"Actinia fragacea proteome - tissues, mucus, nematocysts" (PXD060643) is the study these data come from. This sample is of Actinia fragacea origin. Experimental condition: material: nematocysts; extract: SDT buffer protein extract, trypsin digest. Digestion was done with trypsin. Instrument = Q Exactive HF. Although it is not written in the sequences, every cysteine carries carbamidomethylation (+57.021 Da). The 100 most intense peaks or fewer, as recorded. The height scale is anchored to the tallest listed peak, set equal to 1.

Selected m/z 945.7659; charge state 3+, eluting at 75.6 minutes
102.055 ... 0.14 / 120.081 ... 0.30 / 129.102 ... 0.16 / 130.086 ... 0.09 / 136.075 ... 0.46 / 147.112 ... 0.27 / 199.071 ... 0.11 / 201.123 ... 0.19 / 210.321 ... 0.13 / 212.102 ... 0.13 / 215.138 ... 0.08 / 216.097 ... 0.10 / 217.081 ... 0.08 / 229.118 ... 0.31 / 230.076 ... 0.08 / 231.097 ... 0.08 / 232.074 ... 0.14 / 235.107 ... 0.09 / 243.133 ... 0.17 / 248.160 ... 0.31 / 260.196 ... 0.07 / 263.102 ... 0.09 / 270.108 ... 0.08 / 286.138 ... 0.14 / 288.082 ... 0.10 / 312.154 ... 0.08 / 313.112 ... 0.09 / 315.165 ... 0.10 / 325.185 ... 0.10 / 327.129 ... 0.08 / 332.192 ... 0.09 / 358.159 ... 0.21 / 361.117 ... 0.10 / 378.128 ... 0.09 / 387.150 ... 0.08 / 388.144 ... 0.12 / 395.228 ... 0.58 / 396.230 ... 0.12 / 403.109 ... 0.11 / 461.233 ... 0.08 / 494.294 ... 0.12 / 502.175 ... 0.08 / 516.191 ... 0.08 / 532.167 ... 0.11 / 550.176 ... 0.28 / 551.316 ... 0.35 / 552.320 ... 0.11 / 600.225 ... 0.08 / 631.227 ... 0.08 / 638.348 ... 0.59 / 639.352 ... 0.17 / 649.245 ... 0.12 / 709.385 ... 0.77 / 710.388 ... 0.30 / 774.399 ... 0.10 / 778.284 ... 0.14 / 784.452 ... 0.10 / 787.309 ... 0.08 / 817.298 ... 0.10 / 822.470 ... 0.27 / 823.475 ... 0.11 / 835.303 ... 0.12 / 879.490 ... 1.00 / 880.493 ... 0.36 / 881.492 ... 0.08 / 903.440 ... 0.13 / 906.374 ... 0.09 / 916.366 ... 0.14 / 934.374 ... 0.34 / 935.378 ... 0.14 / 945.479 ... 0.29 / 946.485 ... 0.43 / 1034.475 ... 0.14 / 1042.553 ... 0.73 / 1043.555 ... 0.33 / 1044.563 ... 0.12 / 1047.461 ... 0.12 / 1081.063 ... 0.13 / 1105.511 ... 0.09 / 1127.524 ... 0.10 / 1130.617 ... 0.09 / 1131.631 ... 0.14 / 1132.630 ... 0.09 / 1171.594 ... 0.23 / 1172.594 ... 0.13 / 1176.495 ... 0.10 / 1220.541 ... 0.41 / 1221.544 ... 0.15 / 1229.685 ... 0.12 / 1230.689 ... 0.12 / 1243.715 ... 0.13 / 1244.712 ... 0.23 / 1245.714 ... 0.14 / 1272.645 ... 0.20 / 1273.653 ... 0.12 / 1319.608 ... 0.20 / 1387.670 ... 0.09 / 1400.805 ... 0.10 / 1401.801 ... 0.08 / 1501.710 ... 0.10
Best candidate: FDDGDVEGVLESANDTEYGLASGVFTK, probability 99%
Formula: C123H183N29O48 | Monoisotopic mass: 2834.2770 Da | Precursor mass error: -0.4 ppm | Explained intensity: 68% | Bond coverage: 23 of 26 | Protein match: 10-formyltetrahydrofolate dehydrogenase (LOC116305890, A0A6P8IXC6) | Precursor neutral mass: 2834.276 Da | Order not fixed by the main ion series: F1-D2, G4-D5, S12-A13
Interpreted peaks: y_9 (879.490); y_7 (709.385); y_10 (1042.553); y_6 (638.348); y_3 (395.228); Y immonium (136.075); y_9 isotope (880.493); y_5 (551.316); b_9 (934.374); y_10 isotope (1043.555); y_2 (248.160); F immonium (120.081); y_7 isotope (710.388); b_5 (550.176); y_8 (822.470); y_1 (147.112); y_11 (1171.594); y_12 (1272.645); y_6 isotope (639.352); int. LE (243.133); y_1-H2O (129.102); b_9-H2O (916.366); b_7 (778.284); b_9 isotope (935.378); E immonium (102.055); int. VEG (286.138); y_11 isotope (1172.594); b_8 (835.303); y_3 isotope (396.230); y_12 isotope (1273.653); b_6 (649.245); y_4 (494.294); y_10 2nd isotope (1044.563); int. SAND (388.144); b_10 (1047.461); int. DDGD (403.109); int. ES-H2O (199.071); b_5-H2O (532.167); y_8 isotope (823.475); y_5 isotope (552.320); int. ASGV (315.165); b_11 (1176.495); y_14 (1501.710); int. ASG (216.097); int. DDG (288.082); b_8-H2O (817.298); y_1-NH3 (130.086); b_2 (263.102); y_13 (1387.670); a_2 (235.107); a_9 (906.374); b_3 (378.128); int. LE-CO (215.138); int. TE (231.097); int. ND (230.076); int. ES (217.081); y_9 2nd isotope (881.492); int. DGDV (387.150)
Likely co-fragmented peptide: DLESQVDAMEAELENAK/2 at m/z 946.43, with b_2 (229.118); y_3 (332.192); b_3 (358.159); y_4 (461.233); y_7 (774.399); y_8 (903.440); y_9 (1034.475); y_10 (1105.511); y_11 (1220.541); y_12 (1319.608)